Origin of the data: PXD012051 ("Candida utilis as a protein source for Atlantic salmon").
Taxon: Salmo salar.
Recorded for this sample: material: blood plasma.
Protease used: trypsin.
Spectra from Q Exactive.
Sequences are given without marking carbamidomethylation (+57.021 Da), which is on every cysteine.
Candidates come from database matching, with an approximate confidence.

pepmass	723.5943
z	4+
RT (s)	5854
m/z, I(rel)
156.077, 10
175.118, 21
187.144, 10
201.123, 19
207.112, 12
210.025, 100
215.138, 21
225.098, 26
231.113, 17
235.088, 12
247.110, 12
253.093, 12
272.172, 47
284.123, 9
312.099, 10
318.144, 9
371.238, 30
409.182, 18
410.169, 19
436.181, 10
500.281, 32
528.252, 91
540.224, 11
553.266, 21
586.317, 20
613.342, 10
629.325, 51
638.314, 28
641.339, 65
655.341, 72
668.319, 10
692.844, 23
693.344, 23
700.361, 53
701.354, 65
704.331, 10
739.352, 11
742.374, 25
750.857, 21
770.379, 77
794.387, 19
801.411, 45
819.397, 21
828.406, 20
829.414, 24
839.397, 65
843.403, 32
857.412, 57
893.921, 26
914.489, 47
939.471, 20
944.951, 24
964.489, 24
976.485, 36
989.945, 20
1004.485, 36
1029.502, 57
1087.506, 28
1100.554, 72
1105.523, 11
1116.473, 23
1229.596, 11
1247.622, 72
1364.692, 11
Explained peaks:
ion	m/z
y1 +R	175.118
y2 +P	272.172
y3 +V	371.238
y4 +E	500.281
y5 +E	629.325
y6 +A	700.361
y7 +T	801.411
y8 +L	914.489
y9 +D	1029.502
y10 +A	1100.554
y11 +F	1247.622
y12²⁺ +H	692.844
y15²⁺ +GVN[Deamidated]	828.406
y16²⁺ +M	893.921
b5	528.252
b6 +L	641.339
b7 +E	770.379
b8 +S	857.412
b9 +F	1004.485
b10 +T	1105.523
b10²⁺	553.266
y11-H2O	1229.596
y15-H2O²⁺	819.397
b8-H2O	839.397
b10-H2O	1087.506
a6	613.342
a8	829.414
a9	976.485
internal LT-CO	187.144
internal LT	215.138
internal N[Deamidated]H-CO	225.098
internal N[Deamidated]H	253.093
internal GVN[Deamidated]H	409.182
y12²⁺ 13C	693.344
Top hit: RAENGLESFTMGVN[Deamidated]HFADLTAEEVPR (prob. 0.95)
Modified residues: deamidation on N14
Monoisotopic mass: 2890.3556 Da
Precursor error: -2.6 ppm
Share of listed intensity explained: 65%
Backbone bonds with an ion: 19 of 25
Protein's organism: Salmo salar
Order not fixed by the main ion series: R1-G5, G12-N14